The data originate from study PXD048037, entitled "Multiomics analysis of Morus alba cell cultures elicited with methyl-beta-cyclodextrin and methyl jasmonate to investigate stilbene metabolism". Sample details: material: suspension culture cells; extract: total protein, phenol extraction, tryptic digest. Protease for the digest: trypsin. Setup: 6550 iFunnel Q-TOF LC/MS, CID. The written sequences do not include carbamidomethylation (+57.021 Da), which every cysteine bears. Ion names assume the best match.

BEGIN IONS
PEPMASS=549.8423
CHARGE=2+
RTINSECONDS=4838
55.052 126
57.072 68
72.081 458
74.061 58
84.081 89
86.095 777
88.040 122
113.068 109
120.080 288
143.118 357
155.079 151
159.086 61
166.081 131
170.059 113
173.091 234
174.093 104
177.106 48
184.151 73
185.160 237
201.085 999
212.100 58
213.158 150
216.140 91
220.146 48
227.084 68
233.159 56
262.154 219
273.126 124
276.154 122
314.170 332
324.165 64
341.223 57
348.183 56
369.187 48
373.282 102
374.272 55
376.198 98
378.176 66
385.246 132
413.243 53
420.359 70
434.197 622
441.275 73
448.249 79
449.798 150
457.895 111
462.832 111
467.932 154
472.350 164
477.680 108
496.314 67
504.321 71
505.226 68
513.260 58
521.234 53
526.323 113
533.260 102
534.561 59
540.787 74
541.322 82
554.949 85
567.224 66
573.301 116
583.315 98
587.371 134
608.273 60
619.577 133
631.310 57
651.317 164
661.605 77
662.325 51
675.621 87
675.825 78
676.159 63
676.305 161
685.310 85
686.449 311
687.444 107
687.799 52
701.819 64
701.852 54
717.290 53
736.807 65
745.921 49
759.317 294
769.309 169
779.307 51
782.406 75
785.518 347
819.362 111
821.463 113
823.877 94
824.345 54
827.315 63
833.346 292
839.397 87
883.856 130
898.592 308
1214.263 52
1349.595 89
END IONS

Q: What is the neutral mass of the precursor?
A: Evaluating 2 × (m/z − 1.00728) gives 1097.670 Da.

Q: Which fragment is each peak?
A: y(3) (373.282), y(4) (472.350), y(5) (587.371), y(6) (686.449), y(7) (785.518), y(8) (898.592), y(8)(2+) (449.798), b(2) (201.085), b(3) (314.170), b(4) (413.243), b(8)-18 (821.463), a(2) (173.091), a(4) (385.246), p-17(2+) (541.322), immonium V (72.081), immonium K-17 (84.081), immonium L/I (86.095), immonium D (88.040)

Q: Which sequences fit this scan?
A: AELVVDVLIK, probability 99%